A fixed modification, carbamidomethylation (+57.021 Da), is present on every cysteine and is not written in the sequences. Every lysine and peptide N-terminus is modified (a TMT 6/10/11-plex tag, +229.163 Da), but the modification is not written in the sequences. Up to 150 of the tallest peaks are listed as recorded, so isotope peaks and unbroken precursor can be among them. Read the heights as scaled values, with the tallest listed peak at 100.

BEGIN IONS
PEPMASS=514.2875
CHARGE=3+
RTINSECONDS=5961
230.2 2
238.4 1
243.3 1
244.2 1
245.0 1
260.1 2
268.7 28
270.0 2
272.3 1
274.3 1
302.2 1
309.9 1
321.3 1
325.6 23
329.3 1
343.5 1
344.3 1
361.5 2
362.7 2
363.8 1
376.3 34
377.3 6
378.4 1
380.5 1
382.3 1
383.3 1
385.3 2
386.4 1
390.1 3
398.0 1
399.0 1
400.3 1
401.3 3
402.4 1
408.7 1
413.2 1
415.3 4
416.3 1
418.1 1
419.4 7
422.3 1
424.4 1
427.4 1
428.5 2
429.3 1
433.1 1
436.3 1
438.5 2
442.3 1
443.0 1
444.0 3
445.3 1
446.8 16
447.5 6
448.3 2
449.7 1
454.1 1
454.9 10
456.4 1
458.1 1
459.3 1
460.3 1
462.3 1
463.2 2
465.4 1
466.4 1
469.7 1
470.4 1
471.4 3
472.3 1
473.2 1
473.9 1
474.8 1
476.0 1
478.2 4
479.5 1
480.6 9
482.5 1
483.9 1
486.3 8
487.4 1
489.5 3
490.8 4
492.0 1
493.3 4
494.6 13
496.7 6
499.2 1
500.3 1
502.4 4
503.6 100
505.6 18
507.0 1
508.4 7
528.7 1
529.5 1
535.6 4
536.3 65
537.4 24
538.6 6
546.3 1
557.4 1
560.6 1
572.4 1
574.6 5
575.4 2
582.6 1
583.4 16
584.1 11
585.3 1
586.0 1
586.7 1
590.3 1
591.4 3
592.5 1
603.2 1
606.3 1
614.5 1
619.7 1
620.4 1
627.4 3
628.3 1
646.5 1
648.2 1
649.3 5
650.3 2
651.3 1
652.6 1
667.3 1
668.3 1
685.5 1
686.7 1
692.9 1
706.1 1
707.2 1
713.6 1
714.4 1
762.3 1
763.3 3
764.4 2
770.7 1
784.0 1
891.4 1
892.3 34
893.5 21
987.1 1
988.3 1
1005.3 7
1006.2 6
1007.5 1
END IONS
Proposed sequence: TLFGDELCK
Assignment confidence: confident, 99%
Modified residues: only the fixed ones; Elemental formula: C63[13C]8H115N13[15N]2O20S; Theoretical neutral mass: 1539.8373 Da; Measured neutral mass: 1539.841 Da; Cleavage: one end was not made by the enzyme
Peak identities: 376.3 -> y1, 536.3 -> y2, 268.7 -> y2 2+, 649.3 -> y3, 325.6 -> y3 2+, 591.4 -> b3, 763.3 -> b5, 892.3 -> b6, 446.8 -> b6 2+, 503.6 -> b7 2+, 583.4 -> b8 2+, 508.4 -> precursor-H2O 3+, 377.3 -> y1 iso1, 537.4 -> y2 iso1, 592.5 -> b3 iso1, 650.3 -> y3 iso1

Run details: Source species: Homo sapiens. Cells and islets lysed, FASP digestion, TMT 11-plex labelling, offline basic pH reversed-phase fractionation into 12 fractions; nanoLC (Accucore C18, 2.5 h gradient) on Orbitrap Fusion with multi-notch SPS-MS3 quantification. The sample: run type: fraction series; material: hiPSC-derived pancreatic endocrine cells and adult pancreatic islets (mixed in TMT pool); extract: basic pH reversed-phase peptide fraction. The peptides come from proteins digested with trypsin. MS/MS on Orbitrap Fusion, fragmentation by CID. Fragment tolerance: 0.5 m/z.